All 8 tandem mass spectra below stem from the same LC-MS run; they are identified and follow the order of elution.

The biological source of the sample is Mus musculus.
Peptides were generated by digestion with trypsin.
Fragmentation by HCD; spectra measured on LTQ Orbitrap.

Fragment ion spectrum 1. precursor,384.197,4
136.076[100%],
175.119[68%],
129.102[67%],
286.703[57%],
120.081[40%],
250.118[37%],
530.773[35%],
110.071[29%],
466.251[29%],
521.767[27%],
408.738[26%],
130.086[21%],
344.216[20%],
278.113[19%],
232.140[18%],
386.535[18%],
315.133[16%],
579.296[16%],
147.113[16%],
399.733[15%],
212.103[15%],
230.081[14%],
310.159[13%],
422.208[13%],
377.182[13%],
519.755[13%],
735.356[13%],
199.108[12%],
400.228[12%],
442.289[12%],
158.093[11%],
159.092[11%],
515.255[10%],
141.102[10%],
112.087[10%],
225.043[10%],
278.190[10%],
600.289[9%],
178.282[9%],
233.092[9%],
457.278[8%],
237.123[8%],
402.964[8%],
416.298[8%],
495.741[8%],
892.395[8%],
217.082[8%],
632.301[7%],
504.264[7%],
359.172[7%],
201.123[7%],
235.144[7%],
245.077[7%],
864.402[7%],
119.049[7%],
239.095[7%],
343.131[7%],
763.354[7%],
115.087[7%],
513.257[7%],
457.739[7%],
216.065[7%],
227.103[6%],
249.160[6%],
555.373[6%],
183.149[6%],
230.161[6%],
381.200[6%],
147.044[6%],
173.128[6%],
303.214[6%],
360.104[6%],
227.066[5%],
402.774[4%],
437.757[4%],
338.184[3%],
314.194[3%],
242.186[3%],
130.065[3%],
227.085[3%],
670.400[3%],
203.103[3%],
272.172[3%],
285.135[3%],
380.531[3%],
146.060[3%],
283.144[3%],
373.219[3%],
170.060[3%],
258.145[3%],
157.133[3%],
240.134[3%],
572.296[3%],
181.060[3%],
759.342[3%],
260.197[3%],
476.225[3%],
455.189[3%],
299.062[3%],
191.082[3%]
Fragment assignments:
y1 +R 175.119
y3^2 +KR 230.161
y4^2 +L 286.703
y5^2 +D 344.216
y6^2 +E 408.738
y7^2 +D 466.251
y8^2 +E 530.773
y9^2 +P 579.296
y9^3 386.535
b2 +NY 278.113
b3 +V 377.182
y1-NH3 158.093
y2-NH3 314.194
y3-NH3 442.289
y4-NH3 555.373
y4-NH3^2 278.190
y5-NH3 670.400
y6-H2O^2 399.733
y6-NH3^2 400.228
y7-NH3^2 457.739
y8-H2O^2 521.767
b3-H2O 359.172
a2 250.118
internal PE-CO 199.108
internal ED-CO 217.082
internal ED-H2O 227.066
internal PE 227.103
internal LK 242.186
internal ED 245.077
internal DED 360.104
imm R-NH3 112.087
imm Y 136.076
Proposed sequence: NYVPEDEDLKRR [very high, 99%]
Intensity explained: 51%
Protein: Coiled-coil domain-containing protein 12 (Ccdc12, Q8R344)
Location: 61-72
Species: Mus musculus
Precursor neutral mass: 1532.759 Da

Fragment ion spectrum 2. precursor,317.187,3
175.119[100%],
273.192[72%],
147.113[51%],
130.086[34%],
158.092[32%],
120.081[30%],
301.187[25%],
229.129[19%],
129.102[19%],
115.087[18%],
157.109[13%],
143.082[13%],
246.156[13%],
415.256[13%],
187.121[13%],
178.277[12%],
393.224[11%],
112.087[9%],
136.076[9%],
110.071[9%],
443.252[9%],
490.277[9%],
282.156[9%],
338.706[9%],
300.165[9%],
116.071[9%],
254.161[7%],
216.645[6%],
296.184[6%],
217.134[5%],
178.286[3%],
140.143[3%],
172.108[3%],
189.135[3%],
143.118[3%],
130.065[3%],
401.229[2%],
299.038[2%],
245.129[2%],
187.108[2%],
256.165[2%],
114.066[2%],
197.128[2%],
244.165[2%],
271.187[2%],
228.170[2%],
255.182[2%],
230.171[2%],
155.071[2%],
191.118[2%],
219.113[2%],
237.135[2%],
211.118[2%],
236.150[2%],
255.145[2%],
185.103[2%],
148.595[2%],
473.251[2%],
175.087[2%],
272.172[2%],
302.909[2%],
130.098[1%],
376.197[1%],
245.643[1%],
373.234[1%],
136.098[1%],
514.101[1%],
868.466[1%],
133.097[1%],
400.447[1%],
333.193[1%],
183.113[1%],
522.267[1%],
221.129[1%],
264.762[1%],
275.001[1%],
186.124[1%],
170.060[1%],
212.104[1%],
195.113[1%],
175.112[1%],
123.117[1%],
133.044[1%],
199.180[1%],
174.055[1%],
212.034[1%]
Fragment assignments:
y1 +R 175.119
y2 +A 246.156
y3 +F 393.224
y4 +P 490.277
y4^2 245.643
b2^2 +RR 157.109
y1-NH3 158.092
y2-NH3 229.129
y3-NH3 376.197
y4-NH3 473.251
b2-NH3 296.184
b2-NH3^2 148.595
b3-NH3 443.252
internal RFP 401.229
imm R-NH3 112.087
imm F 120.081
Proposed sequence: RRFPFAR [very high, 99%]
Intensity explained: 38%
Protein: Regulator of microtubule dynamics protein 3 (Rmdn3, Q3UJU9)
Location: 140-146
Species: Mus musculus
Precursor neutral mass: 948.539 Da

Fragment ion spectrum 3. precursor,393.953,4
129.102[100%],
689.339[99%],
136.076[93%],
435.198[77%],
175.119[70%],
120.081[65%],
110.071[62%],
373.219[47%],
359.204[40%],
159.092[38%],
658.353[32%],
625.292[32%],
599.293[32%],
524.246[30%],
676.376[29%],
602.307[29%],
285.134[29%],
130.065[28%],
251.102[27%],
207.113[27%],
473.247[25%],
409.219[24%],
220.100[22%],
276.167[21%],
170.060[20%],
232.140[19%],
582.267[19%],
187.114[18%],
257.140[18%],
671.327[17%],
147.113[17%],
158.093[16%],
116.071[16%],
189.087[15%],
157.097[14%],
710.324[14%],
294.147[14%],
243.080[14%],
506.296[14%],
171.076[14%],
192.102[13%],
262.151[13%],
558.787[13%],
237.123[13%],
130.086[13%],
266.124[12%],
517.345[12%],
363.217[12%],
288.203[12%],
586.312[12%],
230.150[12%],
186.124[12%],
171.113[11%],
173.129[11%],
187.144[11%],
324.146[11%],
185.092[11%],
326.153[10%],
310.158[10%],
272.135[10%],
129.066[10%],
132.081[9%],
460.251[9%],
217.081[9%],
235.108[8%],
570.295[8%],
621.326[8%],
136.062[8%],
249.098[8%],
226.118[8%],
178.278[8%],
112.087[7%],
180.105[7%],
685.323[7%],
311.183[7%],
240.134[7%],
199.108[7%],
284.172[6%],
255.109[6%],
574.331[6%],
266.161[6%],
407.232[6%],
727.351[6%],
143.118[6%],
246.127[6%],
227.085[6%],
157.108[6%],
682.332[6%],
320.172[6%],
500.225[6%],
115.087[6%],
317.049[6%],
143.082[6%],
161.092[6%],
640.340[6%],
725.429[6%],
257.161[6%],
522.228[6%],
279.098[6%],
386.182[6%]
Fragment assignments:
y1 +R 175.119
y2 +T 276.167
y3 +P 373.219
y3^2 187.114
y4 +S 460.251
y6 +PT 658.353
b2 +HF 285.134
b3 +T 386.182
b4 +N 500.225
y1-H2O 157.108
y1-NH3 158.093
y6-H2O 640.340
a2 257.140
imm H 110.071
imm R-NH3 112.087
imm F 120.081
imm W 159.092
Proposed sequence: HFTNWTKPTSPTR [very high, 99%]
Intensity explained: 25%
Protein: Inactive tyrosine-protein kinase PEAK1 (Peak1, Q69Z38)
Location: 888-900
Species: Mus musculus
Precursor neutral mass: 1571.783 Da
Further peaks fit a co-eluting peptide: RYDFQNPSR (3+, m/z 394.86): y2 262.151, b2 320.172, y3 359.204, b3 435.198, y4 473.247, b4 582.267, b5 710.324

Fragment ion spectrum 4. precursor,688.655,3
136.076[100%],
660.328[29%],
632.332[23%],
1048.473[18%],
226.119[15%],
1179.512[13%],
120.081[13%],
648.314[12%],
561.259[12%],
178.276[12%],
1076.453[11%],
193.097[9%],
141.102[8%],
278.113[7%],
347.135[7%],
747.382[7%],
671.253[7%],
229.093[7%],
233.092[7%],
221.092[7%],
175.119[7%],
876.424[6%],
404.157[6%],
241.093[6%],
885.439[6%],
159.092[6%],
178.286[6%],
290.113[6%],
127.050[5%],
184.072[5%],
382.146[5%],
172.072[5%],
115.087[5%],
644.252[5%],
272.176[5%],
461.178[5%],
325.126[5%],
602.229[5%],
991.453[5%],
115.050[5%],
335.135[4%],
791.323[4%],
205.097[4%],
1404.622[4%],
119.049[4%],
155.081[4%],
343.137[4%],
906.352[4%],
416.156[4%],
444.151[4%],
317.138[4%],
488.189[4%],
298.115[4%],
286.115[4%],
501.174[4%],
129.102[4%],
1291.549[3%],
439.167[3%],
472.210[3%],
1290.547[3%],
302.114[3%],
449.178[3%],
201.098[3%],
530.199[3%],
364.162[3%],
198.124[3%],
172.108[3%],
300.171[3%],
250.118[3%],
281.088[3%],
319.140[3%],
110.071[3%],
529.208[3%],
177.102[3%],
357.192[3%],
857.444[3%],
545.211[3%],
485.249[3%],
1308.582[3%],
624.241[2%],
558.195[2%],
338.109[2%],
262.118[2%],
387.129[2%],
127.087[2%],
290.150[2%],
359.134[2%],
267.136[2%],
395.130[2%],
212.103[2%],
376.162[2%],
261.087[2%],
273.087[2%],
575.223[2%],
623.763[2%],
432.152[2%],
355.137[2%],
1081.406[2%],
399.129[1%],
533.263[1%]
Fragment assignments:
y1 +R 175.119
y3 +YF 485.249
y4 +Y 648.314
y5 +V 747.382
y6 +E 876.424
y7 +D 991.453
y8 +G 1048.473
y9 +M 1179.512
y11 +PQ 1404.622
b2 +RC[Carbamidomethyl] 317.138
b4 +PF 561.259
b5 +V 660.328
b7 +PQ 885.439
y10-NH3 1290.547
a4 533.263
a5 632.332
a7 857.444
internal PQ-CO 198.124
internal PQ 226.119
internal QMGD 432.152
internal PQMGD 529.208
imm F 120.081
imm Y 136.076
y10-NH3 M+1 1291.549
Proposed sequence: RC[Carbamidomethyl]PFVPQMGDEVYYFR [very high, 99%]
Intensity explained: 49%
Protein: PH-interacting protein (Phip, Q8VDD9)
Location: 953-968
Species: Mus musculus
Precursor neutral mass: 2062.943 Da

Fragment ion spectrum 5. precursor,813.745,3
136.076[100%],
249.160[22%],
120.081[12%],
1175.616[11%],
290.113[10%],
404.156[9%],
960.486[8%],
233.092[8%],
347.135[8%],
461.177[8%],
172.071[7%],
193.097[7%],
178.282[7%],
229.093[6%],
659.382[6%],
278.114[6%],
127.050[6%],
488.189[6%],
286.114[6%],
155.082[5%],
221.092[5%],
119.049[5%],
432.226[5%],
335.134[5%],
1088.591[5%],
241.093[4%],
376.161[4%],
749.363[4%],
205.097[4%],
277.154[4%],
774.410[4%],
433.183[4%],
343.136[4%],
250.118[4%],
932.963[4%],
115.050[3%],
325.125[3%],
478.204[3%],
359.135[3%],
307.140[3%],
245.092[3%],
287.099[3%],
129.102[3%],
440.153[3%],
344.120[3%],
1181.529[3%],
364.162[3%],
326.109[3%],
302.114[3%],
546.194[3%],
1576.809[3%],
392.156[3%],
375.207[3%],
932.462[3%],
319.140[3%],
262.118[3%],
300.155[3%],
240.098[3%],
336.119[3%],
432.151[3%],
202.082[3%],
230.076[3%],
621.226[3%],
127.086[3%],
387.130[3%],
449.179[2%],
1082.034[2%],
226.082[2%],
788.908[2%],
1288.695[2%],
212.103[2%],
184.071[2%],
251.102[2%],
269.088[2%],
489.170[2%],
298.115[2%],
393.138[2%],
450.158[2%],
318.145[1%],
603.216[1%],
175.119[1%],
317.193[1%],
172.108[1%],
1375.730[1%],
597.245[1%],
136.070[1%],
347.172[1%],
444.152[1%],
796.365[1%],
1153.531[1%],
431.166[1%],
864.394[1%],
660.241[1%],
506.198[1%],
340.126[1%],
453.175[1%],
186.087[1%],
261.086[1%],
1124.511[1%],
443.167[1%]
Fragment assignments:
y1 +R 175.119
y3 +AA 317.193
y6 +QTL 659.382
y7 +D 774.410
y8 +W 960.486
y9 +K 1088.591
y10 +S 1175.616
y11 +I 1288.695
y12 +S 1375.730
y14 +SN 1576.809
y14^2 788.908
y17^2 +SAE 932.462
y20^2 +EGL 1082.034
b2 +YI 277.154
a2 249.160
internal IEG 300.155
imm Y 136.076
y17^2 M+1 932.963
Proposed sequence: YIEGLSAESNSISKWDQTLAAR [very high, 99%]
Intensity explained: 39%
Protein: Protein polybromo-1 (Pbrm1, Q8BSQ9)
Location: 1558-1579
Species: Mus musculus
Precursor neutral mass: 2438.213 Da

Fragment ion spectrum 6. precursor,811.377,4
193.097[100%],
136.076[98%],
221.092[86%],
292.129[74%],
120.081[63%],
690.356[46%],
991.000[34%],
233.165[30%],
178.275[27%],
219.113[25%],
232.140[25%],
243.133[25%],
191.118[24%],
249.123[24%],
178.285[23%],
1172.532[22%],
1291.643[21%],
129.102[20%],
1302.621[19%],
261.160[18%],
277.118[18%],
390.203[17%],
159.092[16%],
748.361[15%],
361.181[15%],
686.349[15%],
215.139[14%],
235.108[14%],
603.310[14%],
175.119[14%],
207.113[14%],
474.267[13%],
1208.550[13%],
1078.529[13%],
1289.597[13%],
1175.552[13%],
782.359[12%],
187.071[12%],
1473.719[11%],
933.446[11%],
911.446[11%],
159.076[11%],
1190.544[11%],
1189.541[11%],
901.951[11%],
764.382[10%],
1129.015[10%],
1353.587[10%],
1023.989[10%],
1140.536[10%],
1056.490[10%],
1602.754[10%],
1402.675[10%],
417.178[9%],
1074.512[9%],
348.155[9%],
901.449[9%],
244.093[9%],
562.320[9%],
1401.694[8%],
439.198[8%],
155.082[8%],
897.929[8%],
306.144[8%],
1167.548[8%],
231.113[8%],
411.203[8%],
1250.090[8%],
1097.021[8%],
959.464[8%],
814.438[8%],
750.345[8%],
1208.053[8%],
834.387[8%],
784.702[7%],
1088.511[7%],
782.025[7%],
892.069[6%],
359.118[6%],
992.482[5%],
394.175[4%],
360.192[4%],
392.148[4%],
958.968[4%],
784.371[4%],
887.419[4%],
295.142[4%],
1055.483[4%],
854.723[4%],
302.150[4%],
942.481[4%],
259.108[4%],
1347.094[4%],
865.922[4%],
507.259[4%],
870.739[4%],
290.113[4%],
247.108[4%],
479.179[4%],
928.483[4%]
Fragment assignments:
y1 +R 175.119
y2 +G 232.140
y3 +E 361.181
y4 +I 474.267
y5 +E 603.310
y6 +M[Oxidation] 750.345
y8 +NK 992.482
y11 +NSC[Carbamidomethyl] 1353.587
y15^2 897.929
y16^2 +A 933.446
y18^2 +ED 1055.483
y19^2 +F 1129.015
y20^2 +S 1172.532
y20^3 782.025
y21^2 +A 1208.053
y22^3 +F 854.723
b2 +GY 221.092
b3 +A 292.129
b4 +F 439.198
y6-CH4SO 686.349
y7-CH4SO 814.438
y8-CH4SO 928.483
y9-CH4SO 1088.511
y10-CH4SO 1175.552
y11-CH4SO 1289.597
y12-CH4SO 1402.675
y13-CH4SO 1473.719
y14-CH4SO 1602.754
y16-CH4SO^2 901.449
y19-CH4SO^2 1097.021
y20-CH4SO^2 1140.536
a2 193.097
a4 411.203
internal AS 159.076
internal DA 187.071
internal AF-CO 191.118
internal YA-CO 207.113
internal IE-CO 215.139
internal AF 219.113
internal FI-CO 233.165
internal YA 235.108
internal IE 243.133
internal EF-CO 249.123
internal EF-H2O 259.108
internal FI 261.160
internal EF 277.118
internal FAS 306.144
internal EFA 348.155
internal FIE 390.203
internal FED 392.148
internal SFED 479.179
imm F 120.081
imm Y 136.076
y20^3 M+1 782.359
y16-CH4SO^2 M+1 901.951
y21^2 M+1 1208.550
Proposed sequence: GYAFIEFASFEDAKEALNSC[Carbamidomethyl]NKM[Oxidation]EIEGR [very high, 99%]
Intensity explained: 69%
Protein: Nucleolin (Ncl, P09405)
Location: 525-552
Species: Mus musculus
Precursor neutral mass: 3241.479 Da

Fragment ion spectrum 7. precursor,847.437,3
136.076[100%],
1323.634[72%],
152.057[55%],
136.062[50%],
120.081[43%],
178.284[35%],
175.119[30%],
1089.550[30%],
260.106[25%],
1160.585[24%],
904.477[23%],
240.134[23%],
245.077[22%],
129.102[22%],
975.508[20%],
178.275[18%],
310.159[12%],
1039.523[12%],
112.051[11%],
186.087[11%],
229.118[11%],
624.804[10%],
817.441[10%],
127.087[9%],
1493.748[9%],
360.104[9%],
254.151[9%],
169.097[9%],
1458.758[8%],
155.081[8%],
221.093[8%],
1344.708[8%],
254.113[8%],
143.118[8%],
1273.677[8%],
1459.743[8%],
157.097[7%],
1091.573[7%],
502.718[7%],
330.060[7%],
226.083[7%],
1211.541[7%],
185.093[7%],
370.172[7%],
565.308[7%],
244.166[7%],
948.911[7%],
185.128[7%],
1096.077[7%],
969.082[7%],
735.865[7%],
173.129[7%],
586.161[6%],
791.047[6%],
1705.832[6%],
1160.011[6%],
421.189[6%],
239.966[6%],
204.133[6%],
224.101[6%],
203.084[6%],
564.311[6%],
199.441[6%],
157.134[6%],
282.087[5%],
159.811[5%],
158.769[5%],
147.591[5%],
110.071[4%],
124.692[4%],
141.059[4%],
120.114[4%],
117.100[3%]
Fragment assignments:
y1 +R 175.119
y7 817.441
y8 +S 904.477
y9 +A 975.508
y10 +N 1089.550
y11 +A 1160.585
y12 +I 1273.677
y13 +A 1344.708
y14 +N 1458.758
b5 370.172
b19-H2O 1705.832
Proposed sequence: GGPSAGDVEAIKNAIANASTLAEVER [high, 90%]
Intensity explained: 17%
Protein: U2 small nuclear ribonucleoprotein A' (Snrpa1, P57784)
Location: 194-219
Species: Mus musculus
Precursor neutral mass: 2539.289 Da

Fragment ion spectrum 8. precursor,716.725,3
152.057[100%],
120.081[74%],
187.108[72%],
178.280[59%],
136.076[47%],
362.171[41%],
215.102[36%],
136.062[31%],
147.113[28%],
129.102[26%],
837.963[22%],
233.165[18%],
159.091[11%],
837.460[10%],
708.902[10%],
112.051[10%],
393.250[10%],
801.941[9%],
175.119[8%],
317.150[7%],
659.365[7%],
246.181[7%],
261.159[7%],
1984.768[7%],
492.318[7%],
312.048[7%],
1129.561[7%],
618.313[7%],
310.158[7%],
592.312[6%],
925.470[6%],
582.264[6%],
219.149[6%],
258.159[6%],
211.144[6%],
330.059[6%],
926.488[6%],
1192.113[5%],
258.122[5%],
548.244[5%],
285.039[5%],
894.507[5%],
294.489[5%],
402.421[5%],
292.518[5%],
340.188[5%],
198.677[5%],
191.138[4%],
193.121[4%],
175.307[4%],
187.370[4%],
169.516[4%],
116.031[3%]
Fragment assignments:
y1 +K 147.113
y2 +V 246.181
y3 +F 393.250
y4 +V 492.318
y12^2 659.365
y13^2 +V 708.902
y14^2 +W 801.941
y15^2 +A 837.460
b2 +DV 215.102
b3 +F 362.171
y1-H2O 129.102
a2 187.108
imm F 120.081
imm W 159.091
Proposed sequence: DVFLAWVASRNPNSVVFVK [very high, 99%]
Intensity explained: 43%
Protein: TOX high mobility group box family member 4 (Tox4, Q8BU11)
Location: 601-619
Species: Mus musculus
Precursor neutral mass: 2147.153 Da